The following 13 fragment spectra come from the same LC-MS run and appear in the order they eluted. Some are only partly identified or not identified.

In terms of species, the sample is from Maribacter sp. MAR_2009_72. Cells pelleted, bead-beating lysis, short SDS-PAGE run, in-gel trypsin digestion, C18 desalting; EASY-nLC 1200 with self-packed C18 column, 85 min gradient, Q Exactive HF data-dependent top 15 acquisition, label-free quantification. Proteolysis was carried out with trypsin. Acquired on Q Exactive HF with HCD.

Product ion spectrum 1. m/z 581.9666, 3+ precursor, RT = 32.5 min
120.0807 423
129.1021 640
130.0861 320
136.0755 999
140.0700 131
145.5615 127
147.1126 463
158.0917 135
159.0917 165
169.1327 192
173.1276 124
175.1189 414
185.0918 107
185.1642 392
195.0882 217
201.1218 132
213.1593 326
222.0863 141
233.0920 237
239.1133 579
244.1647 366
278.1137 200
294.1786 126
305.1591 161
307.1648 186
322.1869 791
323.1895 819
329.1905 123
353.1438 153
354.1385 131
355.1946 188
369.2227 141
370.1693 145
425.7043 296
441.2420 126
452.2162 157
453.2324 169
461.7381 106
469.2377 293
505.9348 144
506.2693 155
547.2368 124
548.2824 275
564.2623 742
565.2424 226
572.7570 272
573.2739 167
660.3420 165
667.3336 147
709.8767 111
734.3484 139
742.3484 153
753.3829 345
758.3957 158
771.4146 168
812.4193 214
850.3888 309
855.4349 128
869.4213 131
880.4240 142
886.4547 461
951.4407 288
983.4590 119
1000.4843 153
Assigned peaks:
ion	m/z
y1 +K	147.1126
y7	812.4193
y13++	753.3829
b2 +TH	239.1133
b3 +D	354.1385
b6 +TLV	667.3336
y1-H2O	129.1021
y1-NH3	130.0861
y8-H2O++	461.7381
First choice: THDTLVHQHDVNSIK - 0.75

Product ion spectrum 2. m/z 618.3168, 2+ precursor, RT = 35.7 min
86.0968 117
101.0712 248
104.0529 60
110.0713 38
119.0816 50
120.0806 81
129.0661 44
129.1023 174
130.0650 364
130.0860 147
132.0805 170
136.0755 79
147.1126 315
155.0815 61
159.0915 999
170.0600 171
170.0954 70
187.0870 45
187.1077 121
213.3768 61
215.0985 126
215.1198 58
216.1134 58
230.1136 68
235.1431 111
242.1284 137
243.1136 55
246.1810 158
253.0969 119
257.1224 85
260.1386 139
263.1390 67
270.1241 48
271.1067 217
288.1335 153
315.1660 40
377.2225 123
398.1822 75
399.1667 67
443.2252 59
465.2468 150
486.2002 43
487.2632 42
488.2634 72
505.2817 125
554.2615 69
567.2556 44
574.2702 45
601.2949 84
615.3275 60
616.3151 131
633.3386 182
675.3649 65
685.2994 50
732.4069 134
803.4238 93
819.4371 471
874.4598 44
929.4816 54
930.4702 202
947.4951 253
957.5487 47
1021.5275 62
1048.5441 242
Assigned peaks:
ion	m/z
y1 +K	147.1126
y2 +V	246.1810
y3 +M	377.2225
y4 +Q	505.2817
y5 +Q	633.3386
y6 +V	732.4069
y7 +S	819.4371
y8 +Q	947.4951
y9 +T	1048.5441
b2 +WT	288.1335
y1-H2O	129.1023
y1-NH3	130.0860
y5-NH3	616.3151
y8-H2O	929.4816
y8-NH3	930.4702
y8-H2O++	465.2468
b2-H2O	270.1241
b3-H2O	398.1822
b3-NH3	399.1667
b4-NH3	486.2002
a2	260.1386
int SV	187.1077
int TQ	230.1136
int QQ	257.1224
int QSV	315.1660
int QSVQ	443.2252
imm Q	101.0712
imm M	104.0529
imm W	159.0915
First choice: WTQSVQQMVK via the M+1 peak - 0.99

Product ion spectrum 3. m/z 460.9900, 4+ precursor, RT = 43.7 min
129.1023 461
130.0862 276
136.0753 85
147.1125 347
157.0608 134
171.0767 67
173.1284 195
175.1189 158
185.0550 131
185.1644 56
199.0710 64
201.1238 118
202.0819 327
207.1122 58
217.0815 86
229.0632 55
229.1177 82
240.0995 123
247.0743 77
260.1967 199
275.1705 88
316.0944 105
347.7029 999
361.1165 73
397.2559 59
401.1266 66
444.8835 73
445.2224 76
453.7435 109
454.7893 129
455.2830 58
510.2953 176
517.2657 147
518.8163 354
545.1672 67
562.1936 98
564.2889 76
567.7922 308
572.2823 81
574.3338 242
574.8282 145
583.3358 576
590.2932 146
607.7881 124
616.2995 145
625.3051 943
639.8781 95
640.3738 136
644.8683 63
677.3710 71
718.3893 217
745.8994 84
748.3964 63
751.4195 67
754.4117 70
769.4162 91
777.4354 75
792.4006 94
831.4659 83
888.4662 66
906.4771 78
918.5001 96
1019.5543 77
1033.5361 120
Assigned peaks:
ion	m/z
y1 +K	147.1125
y2 +L	260.1967
y3 +H	397.2559
y7++	454.7893
y8++ +Q	518.8163
y9++ +E	583.3358
y10++ +L	639.8781
y12++ +DN	754.4117
b2 +SN	202.0819
b5 +MDN	562.1936
y1-H2O	129.1023
y1-NH3	130.0862
y9-H2O++	574.3338
y9-NH3++	574.8282
y12-NH3++	745.8994
b2-NH3	185.0550
b3-NH3	316.0944
b5-NH3	545.1672
int NMD	361.1165
y10++ isotope	640.3738
First choice: SNMDNLEQIRLEHLK via the M+1 peak - 0.99

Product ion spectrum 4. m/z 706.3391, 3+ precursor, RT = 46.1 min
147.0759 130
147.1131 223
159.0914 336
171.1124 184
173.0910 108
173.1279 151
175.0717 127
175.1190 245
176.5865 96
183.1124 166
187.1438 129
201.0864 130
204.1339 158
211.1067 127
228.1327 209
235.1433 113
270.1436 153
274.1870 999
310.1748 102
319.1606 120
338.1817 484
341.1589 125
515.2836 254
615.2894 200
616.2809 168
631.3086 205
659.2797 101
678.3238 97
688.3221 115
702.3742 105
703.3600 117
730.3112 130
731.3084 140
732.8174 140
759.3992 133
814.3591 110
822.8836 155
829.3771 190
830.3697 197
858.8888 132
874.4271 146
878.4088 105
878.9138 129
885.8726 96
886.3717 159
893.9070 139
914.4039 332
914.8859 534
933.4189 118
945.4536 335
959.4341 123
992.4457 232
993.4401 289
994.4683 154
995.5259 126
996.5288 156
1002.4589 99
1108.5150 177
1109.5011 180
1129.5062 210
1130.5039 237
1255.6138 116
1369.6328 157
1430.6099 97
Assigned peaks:
ion	m/z
y1 +K	147.1131
y2 +Y	310.1748
y5 +GYT	631.3086
y6 +K	759.3992
y7 +D	874.4271
y8 +A	945.4536
y9 +Y	1108.5150
y10 +F	1255.6138
y11 +N	1369.6328
b2 +LN	228.1327
y2-NH3++	147.0759
y14-H2O++	878.4088
y14-NH3++	878.9138
y16-NH3++	993.4401
b2-NH3	211.1067
First choice: LNDEFKNFYADKGYTYK via the M+1 peak - 0.98

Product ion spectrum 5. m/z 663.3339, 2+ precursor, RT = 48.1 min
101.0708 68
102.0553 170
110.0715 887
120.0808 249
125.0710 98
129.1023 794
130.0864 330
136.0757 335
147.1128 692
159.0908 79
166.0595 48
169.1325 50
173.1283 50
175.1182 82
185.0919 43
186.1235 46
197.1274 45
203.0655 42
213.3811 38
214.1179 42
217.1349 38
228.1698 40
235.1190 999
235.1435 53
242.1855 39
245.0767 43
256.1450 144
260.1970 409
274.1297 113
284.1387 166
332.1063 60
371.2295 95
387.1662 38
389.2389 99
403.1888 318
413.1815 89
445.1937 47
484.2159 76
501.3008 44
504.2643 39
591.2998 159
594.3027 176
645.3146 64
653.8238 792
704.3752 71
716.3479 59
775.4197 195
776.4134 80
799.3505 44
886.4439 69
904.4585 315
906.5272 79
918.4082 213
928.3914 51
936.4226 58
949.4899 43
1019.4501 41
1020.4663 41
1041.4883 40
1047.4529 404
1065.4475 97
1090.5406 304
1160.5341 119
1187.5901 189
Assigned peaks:
ion	m/z
y1 +K	147.1128
y2 +I	260.1970
y3 +E	389.2389
y4 +D	504.2643
y5 +S	591.2998
y6 +L	704.3752
y7 +A	775.4197
y8 +E	904.4585
y9 +W	1090.5406
y10 +P	1187.5901
y10++	594.3027
b2 +HP	235.1190
b8	936.4226
b9 +E	1065.4475
y1-H2O	129.1023
y1-NH3	130.0864
y2-H2O	242.1855
y3-H2O	371.2295
y8-H2O	886.4439
b3-H2O	403.1888
b6-H2O	716.3479
b8-H2O	918.4082
b9-H2O	1047.4529
b10-H2O	1160.5341
prec-H2O++	653.8238
int SD	203.0655
int DE	245.0767
int PW-CO	256.1450
int PW	284.1387
int SDE	332.1063
int WEA	387.1662
int PWE	413.1815
int LSDE	445.1937
int PWEA	484.2159
imm E	102.0553
imm H	110.0715
imm W	159.0908
First choice: HPWEALSDEIK via the M+1 peak - 0.99

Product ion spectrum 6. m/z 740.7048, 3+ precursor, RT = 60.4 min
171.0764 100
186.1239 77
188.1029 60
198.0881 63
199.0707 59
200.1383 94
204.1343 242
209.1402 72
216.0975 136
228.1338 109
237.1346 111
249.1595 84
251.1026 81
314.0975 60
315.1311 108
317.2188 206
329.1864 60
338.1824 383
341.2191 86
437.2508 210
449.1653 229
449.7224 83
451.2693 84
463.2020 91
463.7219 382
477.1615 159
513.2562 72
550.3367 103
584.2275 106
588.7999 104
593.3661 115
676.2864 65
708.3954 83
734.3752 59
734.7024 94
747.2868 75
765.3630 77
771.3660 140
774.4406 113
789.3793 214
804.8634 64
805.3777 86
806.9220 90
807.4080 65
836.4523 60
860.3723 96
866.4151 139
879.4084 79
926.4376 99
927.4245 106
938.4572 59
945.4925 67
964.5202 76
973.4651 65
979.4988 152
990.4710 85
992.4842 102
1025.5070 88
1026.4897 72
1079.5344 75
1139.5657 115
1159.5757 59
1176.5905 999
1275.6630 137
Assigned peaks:
ion	m/z
y2 +GK	204.1343
y3 +L	317.2188
y5 +YI	593.3661
y6 +D	708.3954
y7 +Q	836.4523
y8 +Q	964.5202
y9 +D	1079.5344
y10 +P	1176.5905
y10++	588.7999
y11 +V	1275.6630
y14++ +SLH	806.9220
b2 +QS	216.0975
y2-H2O	186.1239
b2-H2O	198.0881
b2-NH3	199.0707
b3-NH3	314.0975
b4-NH3	477.1615
b7-H2O	789.3793
b8-H2O	926.4376
b8-NH3	927.4245
b8-H2O++	463.7219
b9-H2O	1025.5070
b9-NH3	1026.4897
b9-H2O++	513.2562
b14-H2O++	804.8634
a2	188.1029
prec-H2O+++	734.3752
prec-NH3+++	734.7024
int HV-CO	209.1402
int HV	237.1346
int SLH	338.1824
int SLHV	437.2508
int ISLH	451.2693
int PDQQD	584.2275
First choice: QSDYISLHVPDQQDYILGK via the M+1 peak - 0.99

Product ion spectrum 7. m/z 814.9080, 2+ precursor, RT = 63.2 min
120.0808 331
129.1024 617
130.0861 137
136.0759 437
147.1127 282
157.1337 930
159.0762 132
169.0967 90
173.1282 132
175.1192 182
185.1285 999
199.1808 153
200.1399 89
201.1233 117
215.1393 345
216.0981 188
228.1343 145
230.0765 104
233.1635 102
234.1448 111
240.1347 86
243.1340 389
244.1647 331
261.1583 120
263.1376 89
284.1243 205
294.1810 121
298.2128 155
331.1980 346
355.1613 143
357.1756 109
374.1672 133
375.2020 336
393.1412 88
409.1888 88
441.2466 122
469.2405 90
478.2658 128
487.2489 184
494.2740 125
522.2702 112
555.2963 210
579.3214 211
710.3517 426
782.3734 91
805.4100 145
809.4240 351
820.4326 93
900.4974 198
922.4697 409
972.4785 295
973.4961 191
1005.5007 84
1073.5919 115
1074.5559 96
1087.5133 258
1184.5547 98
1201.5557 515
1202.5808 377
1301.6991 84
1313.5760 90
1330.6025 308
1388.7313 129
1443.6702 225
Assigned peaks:
ion	m/z
y1 +K	147.1127
y2 +P	244.1647
y3 +S	331.1980
y4 +F	478.2658
y6 +MT	710.3517
y7 +V	809.4240
y8 +Y	972.4785
y9 +D	1087.5133
y10 +N	1201.5557
y11 +E	1330.6025
y12 +L	1443.6702
b2 +AI	185.1285
b3 +L	298.2128
y1-H2O	129.1024
y1-NH3	130.0861
y11-NH3	1313.5760
a2	157.1337
int LE-CO	215.1393
int ND	230.0765
int LE	243.1340
int YV	263.1376
int LEN	357.1756
int NDY	393.1412
imm F	120.0808
imm Y	136.0759
First choice: AILENDYVMTFSPK via the M+1 peak - 0.99

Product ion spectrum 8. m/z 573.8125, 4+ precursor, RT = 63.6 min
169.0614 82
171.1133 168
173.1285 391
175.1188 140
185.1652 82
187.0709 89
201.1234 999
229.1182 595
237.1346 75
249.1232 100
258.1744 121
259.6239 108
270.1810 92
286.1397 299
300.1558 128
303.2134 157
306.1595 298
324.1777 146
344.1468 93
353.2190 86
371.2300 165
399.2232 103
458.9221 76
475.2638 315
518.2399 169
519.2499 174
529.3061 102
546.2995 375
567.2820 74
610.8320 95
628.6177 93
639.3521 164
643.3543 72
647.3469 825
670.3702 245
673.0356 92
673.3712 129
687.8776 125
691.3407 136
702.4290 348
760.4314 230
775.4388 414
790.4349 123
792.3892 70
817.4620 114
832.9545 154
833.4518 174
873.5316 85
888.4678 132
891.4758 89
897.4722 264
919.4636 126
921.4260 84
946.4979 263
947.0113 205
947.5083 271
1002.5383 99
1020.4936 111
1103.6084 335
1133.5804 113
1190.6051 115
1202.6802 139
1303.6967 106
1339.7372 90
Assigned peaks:
ion	m/z
y2 +RK	303.2134
y4 +GD	475.2638
y5 +A	546.2995
y6 +T	647.3469
y6++	324.1777
y7 +I	760.4314
y10 +TEI	1103.6084
y11 +V	1202.6802
y12 +H	1339.7372
y12++	670.3702
y14++ +PI	775.4388
y15++ +D	832.9545
y16++ +E	897.4722
y17++ +V	947.0113
b2 +VE	229.1182
b3 +G	286.1397
b4 +L	399.2232
y16-H2O++	888.4678
a2	201.1234
a4	371.2300
int EG-H2O	169.0614
int GL	171.1133
int EG	187.0709
int HV	237.1346
int GLV	270.1810
int EGL	300.1558
int VED	344.1468
y15++ isotope	833.4518
y17++ isotope	947.5083
First choice: VEGLVEDPIHVTEIITAGDRK via the M+1 peak - 0.99

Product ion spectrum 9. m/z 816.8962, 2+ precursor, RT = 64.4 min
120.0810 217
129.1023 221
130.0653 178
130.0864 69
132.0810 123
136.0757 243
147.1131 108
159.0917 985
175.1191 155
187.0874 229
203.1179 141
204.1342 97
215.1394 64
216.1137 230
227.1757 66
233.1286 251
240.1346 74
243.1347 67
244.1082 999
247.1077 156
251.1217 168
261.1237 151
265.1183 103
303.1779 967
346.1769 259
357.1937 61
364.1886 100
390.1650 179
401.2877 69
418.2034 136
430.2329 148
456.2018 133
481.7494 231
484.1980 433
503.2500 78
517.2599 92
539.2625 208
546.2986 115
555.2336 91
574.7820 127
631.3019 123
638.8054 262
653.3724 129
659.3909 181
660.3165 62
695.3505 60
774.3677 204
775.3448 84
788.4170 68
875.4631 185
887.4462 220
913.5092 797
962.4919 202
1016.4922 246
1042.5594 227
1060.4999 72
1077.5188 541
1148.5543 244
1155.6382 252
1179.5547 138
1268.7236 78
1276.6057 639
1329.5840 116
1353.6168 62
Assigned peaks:
ion	m/z
y1 +K	147.1131
y2 +G	204.1342
y4 +PE	430.2329
y5 +S	517.2599
y6 +N	631.3019
y7 +E(+14.02)	774.3677
y8 +I	887.4462
y9 +E	1016.4922
y10 +Y	1179.5547
y11 +P	1276.6057
y11++	638.8054
y12++ +L	695.3505
b2 +GW	244.1082
b3 +L	357.1937
y1-H2O	129.1023
y1-NH3	130.0864
a2	216.1137
int PYE	390.1650
int LPYE	503.2500
imm Y	136.0757
imm W	159.0917
First choice: GWLPYEIE(+14.02)NSPEGK - 0.90

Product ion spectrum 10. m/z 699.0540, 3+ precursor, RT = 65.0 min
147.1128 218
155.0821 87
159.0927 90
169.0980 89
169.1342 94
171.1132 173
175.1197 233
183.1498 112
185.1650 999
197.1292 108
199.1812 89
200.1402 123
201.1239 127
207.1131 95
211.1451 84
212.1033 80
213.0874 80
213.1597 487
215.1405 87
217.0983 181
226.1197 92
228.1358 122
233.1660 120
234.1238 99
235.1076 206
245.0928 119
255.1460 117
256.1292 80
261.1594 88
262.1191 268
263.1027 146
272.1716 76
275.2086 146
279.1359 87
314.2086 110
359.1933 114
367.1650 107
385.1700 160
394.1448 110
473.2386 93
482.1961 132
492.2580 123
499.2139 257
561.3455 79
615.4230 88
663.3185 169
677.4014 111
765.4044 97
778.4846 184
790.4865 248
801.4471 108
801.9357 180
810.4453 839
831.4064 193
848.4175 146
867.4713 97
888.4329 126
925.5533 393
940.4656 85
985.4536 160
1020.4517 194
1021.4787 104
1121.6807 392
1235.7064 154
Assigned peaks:
ion	m/z
y1 +K	147.1128
y2 +K	275.2086
y5 +NLL	615.4230
y6 +Y	778.4846
y7 +F	925.5533
y9 +PV	1121.6807
y9++	561.3455
y10 +N	1235.7064
y14++	810.4453
y15++ +N	867.4713
b2 +VI	213.1597
y14-H2O++	801.4471
y14-NH3++	801.9357
a2	185.1650
int PG	155.0821
int PV-CO	169.1342
int PV	197.1292
int NL-CO	200.1402
int NP	212.1033
int NL	228.1358
int IF-CO	233.1660
int FN-CO	234.1238
int PGT	256.1292
int IF	261.1594
int FN	262.1191
int PGTE	385.1700
int PGTEN	499.2139
First choice: VIFNPGTENPVFYNLLKK via the M+2 peak - 0.99

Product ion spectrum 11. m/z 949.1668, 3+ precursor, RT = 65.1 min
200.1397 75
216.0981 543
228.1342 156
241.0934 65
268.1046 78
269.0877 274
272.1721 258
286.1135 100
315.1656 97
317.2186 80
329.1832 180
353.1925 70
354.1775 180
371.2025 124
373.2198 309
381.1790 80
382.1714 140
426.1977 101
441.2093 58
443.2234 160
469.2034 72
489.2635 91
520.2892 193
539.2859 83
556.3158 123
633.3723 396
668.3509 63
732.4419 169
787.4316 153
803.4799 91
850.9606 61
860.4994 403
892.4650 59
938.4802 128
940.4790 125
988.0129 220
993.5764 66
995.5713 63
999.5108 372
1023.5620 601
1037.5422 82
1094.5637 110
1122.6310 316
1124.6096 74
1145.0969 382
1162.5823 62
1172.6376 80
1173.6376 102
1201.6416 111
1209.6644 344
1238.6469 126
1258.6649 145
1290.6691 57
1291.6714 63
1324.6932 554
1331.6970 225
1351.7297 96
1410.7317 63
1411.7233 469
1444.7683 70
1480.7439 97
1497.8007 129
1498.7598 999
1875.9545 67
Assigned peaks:
ion	m/z
y3 +AVK	317.2186
y5 +GD	489.2635
y8 +ANI	787.4316
y10 +PD	999.5108
y13 +GKF	1331.6970
y14 +I	1444.7683
y18	1875.9545
y18++	938.4802
y19++ +V	988.0129
y20++ +V	1037.5422
y21++ +N	1094.5637
y22++ +T	1145.0969
y23++ +I	1201.6416
y24++ +N	1258.6649
b2 +TN	216.0981
b3 +L	329.1832
b4 +N	443.2234
b5 +I	556.3158
b4-NH3	426.1977
b5-NH3	539.2859
int TNV	315.1656
First choice: TNLNITNVVSTDQIGKFPDANIGDAVK via the M+1 peak - 0.99

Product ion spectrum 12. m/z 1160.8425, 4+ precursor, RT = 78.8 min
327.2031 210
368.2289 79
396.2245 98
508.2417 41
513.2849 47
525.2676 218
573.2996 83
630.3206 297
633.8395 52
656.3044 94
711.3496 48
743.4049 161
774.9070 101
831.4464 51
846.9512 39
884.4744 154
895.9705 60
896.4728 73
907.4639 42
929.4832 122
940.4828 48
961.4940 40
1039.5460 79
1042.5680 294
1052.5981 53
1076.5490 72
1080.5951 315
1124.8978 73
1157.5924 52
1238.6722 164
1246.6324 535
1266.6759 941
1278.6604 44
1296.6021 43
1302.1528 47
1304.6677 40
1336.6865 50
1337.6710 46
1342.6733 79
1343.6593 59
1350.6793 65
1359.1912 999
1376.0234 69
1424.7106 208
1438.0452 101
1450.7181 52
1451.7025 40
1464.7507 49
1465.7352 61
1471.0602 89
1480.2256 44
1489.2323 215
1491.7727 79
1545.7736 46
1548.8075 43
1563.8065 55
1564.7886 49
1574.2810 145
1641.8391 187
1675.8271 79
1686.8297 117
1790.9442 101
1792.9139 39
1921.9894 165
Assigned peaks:
ion	m/z
y5	573.2996
y6 +G	630.3206
y7 +L	743.4049
y8 +W	929.4832
y9 +L	1042.5680
y10 +D	1157.5924
y11 +W	1343.6593
y14 +ALN	1641.8391
y22++	1246.6324
y24++ +PQ	1359.1912
y25++ +M	1424.7106
y26++ +E	1489.2323
y27++ +I	1545.7736
y28++ +G	1574.2810
y30++ +PQ	1686.8297
y30+++	1124.8978
y36+++	1376.0234
y37+++ +W	1438.0452
b3 +VQV	327.2031
b4 +W	513.2849
b7 +TNR	884.4744
b9 +PV	1080.5951
b10 +W	1266.6759
b10++	633.8395
b12 +PQ	1491.7727
b13 +G	1548.8075
b13++	774.9070
b14++ +I	831.4464
b15 +E	1790.9442
b15++	895.9705
b16 +M	1921.9894
b16++	961.4940
y23-NH3++	1302.1528
y24-NH3++	1350.6793
y26-H2O++	1480.2256
b6-NH3	711.3496
a9	1052.5981
a10	1238.6722
int PQGI	396.2245
int PQGIE	525.2676
int PQGIEM	656.3044
b15++ isotope	896.4728
First choice: VQVWTNRPVWPQGIEMPQPNASLRPDALNWDLWLGPATER via the M+2 peak - 0.99

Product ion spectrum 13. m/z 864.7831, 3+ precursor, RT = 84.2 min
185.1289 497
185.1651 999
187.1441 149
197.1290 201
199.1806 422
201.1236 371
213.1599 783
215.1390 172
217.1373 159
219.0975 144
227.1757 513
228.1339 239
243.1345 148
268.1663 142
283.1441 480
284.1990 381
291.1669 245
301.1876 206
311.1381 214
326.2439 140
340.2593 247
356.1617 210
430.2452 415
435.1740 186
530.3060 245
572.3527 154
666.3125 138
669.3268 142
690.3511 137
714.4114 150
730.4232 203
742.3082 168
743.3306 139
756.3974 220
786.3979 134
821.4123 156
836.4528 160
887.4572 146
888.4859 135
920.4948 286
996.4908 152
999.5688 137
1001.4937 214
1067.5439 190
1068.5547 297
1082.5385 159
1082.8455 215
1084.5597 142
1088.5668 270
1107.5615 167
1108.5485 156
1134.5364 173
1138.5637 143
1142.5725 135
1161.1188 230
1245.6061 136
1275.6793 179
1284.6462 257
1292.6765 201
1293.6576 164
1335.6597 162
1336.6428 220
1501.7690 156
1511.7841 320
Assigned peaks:
ion	m/z
y3 +PWK	430.2452
y16++	920.4948
y19++ +DNV	1084.5597
b2 +YF	311.1381
b11	1292.6765
b17++	996.4908
a2	283.1441
First choice: YFLDNVAGWILELDRGEGIPWK via the M+1 peak - 0.50